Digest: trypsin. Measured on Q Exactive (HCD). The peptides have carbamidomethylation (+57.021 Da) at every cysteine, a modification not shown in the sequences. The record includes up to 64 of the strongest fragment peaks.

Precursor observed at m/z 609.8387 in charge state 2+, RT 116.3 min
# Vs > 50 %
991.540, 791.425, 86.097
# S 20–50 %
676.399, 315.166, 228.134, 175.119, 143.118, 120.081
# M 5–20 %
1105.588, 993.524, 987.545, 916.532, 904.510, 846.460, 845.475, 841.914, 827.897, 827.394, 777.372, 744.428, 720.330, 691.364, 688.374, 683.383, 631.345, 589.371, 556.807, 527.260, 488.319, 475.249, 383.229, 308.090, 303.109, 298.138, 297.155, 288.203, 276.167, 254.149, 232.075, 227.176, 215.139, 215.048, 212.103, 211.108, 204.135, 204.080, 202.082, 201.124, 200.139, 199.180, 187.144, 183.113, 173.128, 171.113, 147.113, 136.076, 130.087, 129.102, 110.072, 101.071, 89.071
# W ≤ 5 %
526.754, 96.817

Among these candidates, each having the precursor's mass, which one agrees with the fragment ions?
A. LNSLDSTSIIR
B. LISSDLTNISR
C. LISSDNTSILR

A, that is, LNSLDSTSIIR.

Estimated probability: 99%
Matched peaks:
* 86.097 = imm(L/I)
* 173.128 = int(SL-28)
* 175.119 = y(1)
* 183.113 = int(SL-18)
* 199.180 = int(II-28)
* 200.139 = a(2)
* 201.124 = int(SL)
* 202.082 = int(NS)
* 211.108 = b(2)-17
* 227.176 = int(II)
* 228.134 = b(2)
* 288.203 = y(2)
* 297.155 = b(3)-18
* 298.138 = b(3)-17
* 315.166 = b(3)
* 488.319 = y(4)
* 589.371 = y(5)
* 676.399 = y(6)
* 791.425 = y(7)
* 904.510 = y(8)
* 991.540 = y(9)
* 1105.588 = y(10)